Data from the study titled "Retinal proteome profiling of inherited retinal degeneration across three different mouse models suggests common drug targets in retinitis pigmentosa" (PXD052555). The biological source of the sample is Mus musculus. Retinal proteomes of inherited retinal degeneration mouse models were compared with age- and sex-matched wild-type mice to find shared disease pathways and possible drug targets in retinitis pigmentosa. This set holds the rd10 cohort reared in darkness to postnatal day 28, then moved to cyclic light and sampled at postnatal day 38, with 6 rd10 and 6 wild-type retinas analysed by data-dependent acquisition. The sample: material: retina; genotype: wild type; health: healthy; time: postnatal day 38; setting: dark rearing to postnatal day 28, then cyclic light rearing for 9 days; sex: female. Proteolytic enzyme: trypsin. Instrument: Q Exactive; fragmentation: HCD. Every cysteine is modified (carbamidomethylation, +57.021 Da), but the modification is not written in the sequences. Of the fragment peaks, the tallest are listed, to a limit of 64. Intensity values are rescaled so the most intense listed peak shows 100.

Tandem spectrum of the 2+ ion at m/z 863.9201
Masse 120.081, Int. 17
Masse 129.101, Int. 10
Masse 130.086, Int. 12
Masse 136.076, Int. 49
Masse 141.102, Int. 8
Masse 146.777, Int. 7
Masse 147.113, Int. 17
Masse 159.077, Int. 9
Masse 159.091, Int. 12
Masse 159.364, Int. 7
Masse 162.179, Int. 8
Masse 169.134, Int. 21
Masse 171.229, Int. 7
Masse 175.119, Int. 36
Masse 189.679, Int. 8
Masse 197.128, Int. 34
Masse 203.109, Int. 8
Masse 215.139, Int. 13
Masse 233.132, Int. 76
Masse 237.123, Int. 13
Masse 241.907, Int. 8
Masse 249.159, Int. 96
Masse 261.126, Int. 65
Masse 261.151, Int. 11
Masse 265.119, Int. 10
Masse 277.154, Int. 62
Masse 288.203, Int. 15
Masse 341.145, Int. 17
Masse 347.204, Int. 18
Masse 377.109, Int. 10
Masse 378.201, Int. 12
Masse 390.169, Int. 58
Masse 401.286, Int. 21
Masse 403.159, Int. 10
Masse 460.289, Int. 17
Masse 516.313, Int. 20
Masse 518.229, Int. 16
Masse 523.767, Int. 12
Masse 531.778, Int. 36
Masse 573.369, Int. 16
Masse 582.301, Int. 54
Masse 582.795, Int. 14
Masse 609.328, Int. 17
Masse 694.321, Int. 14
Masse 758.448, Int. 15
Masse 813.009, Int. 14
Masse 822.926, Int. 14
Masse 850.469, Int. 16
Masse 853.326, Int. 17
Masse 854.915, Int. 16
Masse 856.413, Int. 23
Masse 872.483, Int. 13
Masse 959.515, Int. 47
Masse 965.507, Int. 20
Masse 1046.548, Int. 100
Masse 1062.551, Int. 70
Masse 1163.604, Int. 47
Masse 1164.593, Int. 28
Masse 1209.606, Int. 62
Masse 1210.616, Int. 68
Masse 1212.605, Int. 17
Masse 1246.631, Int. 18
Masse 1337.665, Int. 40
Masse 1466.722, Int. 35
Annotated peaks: y1 +R = 175.119; y2 +I = 288.203; y3 +L = 401.286; y4 +D = 516.313; y7 +NLE = 872.483; y8 +S = 959.515; y9 +S = 1046.548; y10 +Y = 1209.606; y11 +Q = 1337.665; y12 +E = 1466.722; b2 +M[Oxidation]L = 261.126; b3 +E = 390.169; b4 +Q = 518.229; b2-CH4SO = 197.128; a2 = 233.132; p-H2O++ = 854.915; imm(Y) = 136.076; y10 iso1 = 1210.616
Best candidate: M[Oxidation]LEQYSSNLEDLIR
ID confidence: secure
Other contenders: none
Modified residues: oxidation on M1
Calculated mass: 1725.8244 Da
Precursor error: +0.8 ppm
Neutral mass: 1725.826 Da
Order not shown by the fragments: M1-L2, N8-E10